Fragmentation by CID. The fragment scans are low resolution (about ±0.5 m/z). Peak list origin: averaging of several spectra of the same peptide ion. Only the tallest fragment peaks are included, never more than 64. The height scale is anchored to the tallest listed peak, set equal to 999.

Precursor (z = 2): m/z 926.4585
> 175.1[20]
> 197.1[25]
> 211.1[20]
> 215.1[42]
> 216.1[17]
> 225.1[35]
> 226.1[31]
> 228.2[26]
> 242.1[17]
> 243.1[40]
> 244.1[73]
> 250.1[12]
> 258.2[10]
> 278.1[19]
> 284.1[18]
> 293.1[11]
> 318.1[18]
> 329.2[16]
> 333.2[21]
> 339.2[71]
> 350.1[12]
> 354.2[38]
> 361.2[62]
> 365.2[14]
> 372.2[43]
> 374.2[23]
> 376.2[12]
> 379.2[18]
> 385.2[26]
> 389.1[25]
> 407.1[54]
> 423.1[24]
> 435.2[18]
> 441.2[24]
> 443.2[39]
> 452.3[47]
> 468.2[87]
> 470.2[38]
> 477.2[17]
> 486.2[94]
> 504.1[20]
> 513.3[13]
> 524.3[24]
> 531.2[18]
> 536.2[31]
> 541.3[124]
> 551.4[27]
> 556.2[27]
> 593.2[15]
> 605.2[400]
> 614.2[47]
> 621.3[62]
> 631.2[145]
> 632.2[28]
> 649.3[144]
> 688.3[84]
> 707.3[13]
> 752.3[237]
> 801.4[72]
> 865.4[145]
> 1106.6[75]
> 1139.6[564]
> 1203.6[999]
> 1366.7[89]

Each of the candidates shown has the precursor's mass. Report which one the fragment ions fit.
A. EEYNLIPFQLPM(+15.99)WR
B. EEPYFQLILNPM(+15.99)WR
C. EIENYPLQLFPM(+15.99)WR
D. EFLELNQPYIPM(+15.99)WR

Answer: C
Matched b and y fragment ions: 6 for A, 3 for B, 12 for C and 5 for D.

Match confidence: 0.99
Assignments: 175.1 (y1); 361.2 (y2); 605.2 (y4); 752.3 (y5); 865.4 (y6); 1106.6 (y8); 1203.6 (y9); 1366.7 (y10); 243.1 (b2); 372.2 (b3); 486.2 (b4); 649.3 (b5); 225.1 (b2-H2O); 354.2 (b3-H2O); 468.2 (b4-H2O); 631.2 (b5-H2O); 215.1 (a2); 621.3 (a5)